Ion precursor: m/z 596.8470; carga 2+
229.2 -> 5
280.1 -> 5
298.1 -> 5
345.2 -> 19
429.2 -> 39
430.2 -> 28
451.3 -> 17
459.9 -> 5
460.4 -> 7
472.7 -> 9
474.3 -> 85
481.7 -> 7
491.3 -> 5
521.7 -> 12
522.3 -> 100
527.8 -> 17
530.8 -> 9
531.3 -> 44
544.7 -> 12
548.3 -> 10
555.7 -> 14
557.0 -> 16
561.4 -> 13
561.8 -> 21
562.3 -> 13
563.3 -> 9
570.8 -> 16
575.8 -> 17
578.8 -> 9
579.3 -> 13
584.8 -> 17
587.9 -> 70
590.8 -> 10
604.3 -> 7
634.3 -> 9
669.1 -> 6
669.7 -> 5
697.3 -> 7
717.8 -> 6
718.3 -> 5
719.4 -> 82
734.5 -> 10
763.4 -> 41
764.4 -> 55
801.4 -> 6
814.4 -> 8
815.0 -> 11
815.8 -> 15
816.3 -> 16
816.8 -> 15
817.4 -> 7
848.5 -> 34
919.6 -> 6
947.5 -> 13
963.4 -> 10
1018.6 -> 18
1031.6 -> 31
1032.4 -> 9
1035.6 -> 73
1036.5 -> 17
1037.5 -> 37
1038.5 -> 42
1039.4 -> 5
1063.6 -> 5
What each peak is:
- y3, 345.2
- y4, 474.3
- y7, 801.4
- b2, 491.3
- b3, 604.3
- b4, 719.4
- b5, 848.5
- b6, 947.5
- b7, 1018.6
- y2-NH3, 229.2
- a6, 919.6
- precursor-H2O++, 587.9
Candidate: [TMTpro]-SVIDEVAR, 0.99
Modified residues: a TMTpro tag on the N-terminus
Chemical formula: C45[13C]7H90N12[15N]2O17
Theoretical neutral mass: 1191.6784 Da
Share of listed intensity explained: 27%
Bonds covered: 7 of 7
Organism: Streptomyces formicae
Neutral mass: 1191.679 Da
Order taken from the database: none

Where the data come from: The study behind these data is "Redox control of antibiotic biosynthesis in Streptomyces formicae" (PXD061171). The specimen is from Streptomyces formicae. Conditions of this sample: material: whole-cell biomass; medium: SFM agar; time: 5 days growth. The proteins had been digested by trypsin. Recorded with CID fragmentation (instrument: Orbitrap Eclipse). Fragment tolerance: 0.5 m/z.